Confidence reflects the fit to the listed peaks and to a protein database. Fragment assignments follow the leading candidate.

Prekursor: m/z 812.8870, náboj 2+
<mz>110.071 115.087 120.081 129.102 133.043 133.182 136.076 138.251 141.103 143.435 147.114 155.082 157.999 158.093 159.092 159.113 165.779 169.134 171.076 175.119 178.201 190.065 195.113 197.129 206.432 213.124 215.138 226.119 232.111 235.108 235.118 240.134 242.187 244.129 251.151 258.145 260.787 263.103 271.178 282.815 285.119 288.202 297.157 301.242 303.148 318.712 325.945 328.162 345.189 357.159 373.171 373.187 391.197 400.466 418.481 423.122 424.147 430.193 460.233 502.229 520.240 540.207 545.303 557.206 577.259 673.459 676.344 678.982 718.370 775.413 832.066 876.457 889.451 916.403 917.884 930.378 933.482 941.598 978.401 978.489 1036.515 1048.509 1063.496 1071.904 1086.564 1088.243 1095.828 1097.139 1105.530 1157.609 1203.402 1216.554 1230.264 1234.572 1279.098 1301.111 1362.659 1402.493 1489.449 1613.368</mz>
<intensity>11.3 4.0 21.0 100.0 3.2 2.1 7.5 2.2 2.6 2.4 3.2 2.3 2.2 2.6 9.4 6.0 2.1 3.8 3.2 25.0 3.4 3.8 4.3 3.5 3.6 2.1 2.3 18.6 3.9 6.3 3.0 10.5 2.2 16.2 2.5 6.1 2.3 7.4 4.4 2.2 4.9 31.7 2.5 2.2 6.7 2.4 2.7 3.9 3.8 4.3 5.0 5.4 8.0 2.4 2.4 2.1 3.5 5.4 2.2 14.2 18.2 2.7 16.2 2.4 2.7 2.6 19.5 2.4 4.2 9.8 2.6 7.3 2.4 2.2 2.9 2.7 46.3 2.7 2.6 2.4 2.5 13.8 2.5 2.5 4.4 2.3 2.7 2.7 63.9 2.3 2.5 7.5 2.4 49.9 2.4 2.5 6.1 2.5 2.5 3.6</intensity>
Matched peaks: {"y11": 1105.53, "y12": 1234.57, "y9": 933.48, "y2": 288.20, "y1": 175.12, "imm. F": 120.08, "y6": 676.34, "b4": 520.24, "internal DK": 244.13, "y5": 545.30, "b4-H2O": 502.23, "y10": 1048.51, "internal KE-H2O": 240.13, "y7": 775.41, "b3": 391.20, "y12-H2O": 1216.55, "b2": 263.10, "y8": 876.46, "a2": 235.11, "y13": 1362.66, "internal KE": 258.15, "internal DKEG": 430.19, "b3-H2O": 373.19, "internal DKE": 373.17, "y2-NH3": 271.18, "b5": 577.26, "y1-NH3": 158.09}
Candidate: FDKEGN[Deamidated]GTVMGAEIR
How sure: moderate
Other possibilities: FDKEGN[Deamidated]GTVMGAELR [very low]
Measured neutral mass: 1623.759 Da

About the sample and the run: Organism of origin: Homo sapiens. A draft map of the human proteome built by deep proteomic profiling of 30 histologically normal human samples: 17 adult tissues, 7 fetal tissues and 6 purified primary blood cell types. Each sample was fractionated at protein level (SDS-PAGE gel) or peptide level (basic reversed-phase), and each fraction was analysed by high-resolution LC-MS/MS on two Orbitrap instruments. Experimental condition: clinical group: histologically normal; time: adult; material: rectum; extract: basic reversed-phase peptide fractionation; method: basic reversed-phase fractionation, LTQ Orbitrap Elite; fraction: 05. Note that fragmentation was by HCD.